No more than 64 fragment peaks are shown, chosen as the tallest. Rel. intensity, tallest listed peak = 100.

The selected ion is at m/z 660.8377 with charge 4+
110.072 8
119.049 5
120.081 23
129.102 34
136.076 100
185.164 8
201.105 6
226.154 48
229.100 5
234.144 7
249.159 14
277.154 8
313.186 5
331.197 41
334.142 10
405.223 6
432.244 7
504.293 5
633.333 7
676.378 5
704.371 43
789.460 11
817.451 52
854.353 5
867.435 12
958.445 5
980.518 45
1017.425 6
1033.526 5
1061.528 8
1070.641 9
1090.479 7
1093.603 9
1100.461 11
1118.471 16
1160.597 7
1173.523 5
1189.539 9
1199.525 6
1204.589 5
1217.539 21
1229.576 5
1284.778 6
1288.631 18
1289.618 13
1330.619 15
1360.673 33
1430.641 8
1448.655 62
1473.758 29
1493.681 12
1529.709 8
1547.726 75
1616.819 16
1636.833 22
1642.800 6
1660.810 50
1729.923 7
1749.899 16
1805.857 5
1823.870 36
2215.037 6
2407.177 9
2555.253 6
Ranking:
  GPHLVEALYLVC[Carbamidomethyl]GERGFFYTPKS [99%]
PTMs: carbamidomethylation on C12
Elemental formula: C123H182N30O33S
Error: +0.4 ppm
Intensity explained: 66%
Cleavages seen: 12 of 22
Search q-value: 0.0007
Source protein: Insulin-1 (Ins1, P01325)
Residues: 32-54
Organism: Mus musculus
Observed mass: 2639.322 Da
Labelled peaks:
110.072 8 imm. H
119.049 5 unknown
120.081 23 imm. F
129.102 34 unknown
136.076 100 imm. Y
185.164 8 unknown
201.105 6 unknown
226.154 48 int PK
229.100 5 unknown
234.144 7 y2
249.159 14 int LY-CO
277.154 8 int LY
313.186 5 y3-H2O
331.197 41 y3
334.142 10 unknown
405.223 6 b4
432.244 7 y4
504.293 5 b5
633.333 7 b6
676.378 5 a7
704.371 43 b7
789.460 11 a8
817.451 52 b8
854.353 5 unknown
867.435 12 b16-H2O++
958.445 5 unknown
980.518 45 b9
1017.425 6 unknown
1033.526 5 unknown
1061.528 8 unknown
1070.641 9 unknown
1090.479 7 unknown
1093.603 9 b10
1100.461 11 unknown
1118.471 16 unknown
1160.597 7 unknown
1173.523 5 unknown
1189.539 9 unknown
1199.525 6 unknown
1204.589 5 unknown
1217.539 21 unknown
1229.576 5 unknown
1284.778 6 unknown
1288.631 18 y11
1289.618 13 unknown
1330.619 15 unknown
1360.673 33 unknown
1430.641 8 y12-H2O
1448.655 62 y12
1473.758 29 unknown
1493.681 12 unknown
1529.709 8 y13-H2O
1547.726 75 y13
1616.819 16 unknown
1636.833 22 unknown
1642.800 6 y14-H2O
1660.810 50 y14
1729.923 7 unknown
1749.899 16 unknown
1805.857 5 y15-H2O
1823.870 36 y15
2215.037 6 unknown
2407.177 9 b21
2555.253 6 unknown

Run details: Species listed for the study: Homo sapiens and Mus musculus. No protease was added before measurement. The instrument used was Q Exactive.